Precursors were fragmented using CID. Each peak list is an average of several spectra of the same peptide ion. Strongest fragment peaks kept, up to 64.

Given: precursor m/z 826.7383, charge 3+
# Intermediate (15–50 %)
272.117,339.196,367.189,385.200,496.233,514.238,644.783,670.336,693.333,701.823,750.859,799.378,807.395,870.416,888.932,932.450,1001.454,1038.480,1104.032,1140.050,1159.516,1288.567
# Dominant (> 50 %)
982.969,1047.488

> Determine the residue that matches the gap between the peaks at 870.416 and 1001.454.
The spacing comes out at 131.038. That corresponds to methionine (M), residue mass 131.040.

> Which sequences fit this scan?
EAAIETSYLVLESAMAELMNHR, probability 99%

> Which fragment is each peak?
670.336 = y5, 799.378 = y6, 870.416 = y7, 1001.454 = y8, 1159.516 = y10, 1288.567 = y11, 644.783 = y11(2+), 750.859 = y13(2+), 807.395 = y14(2+), 888.932 = y15(2+), 932.450 = y16(2+), 982.969 = y17(2+), 1047.488 = y18(2+), 1104.032 = y19(2+), 272.117 = b3, 385.200 = b4, 514.238 = b5, 1038.480 = y18-18(2+), 367.189 = b4-18, 496.233 = b5-18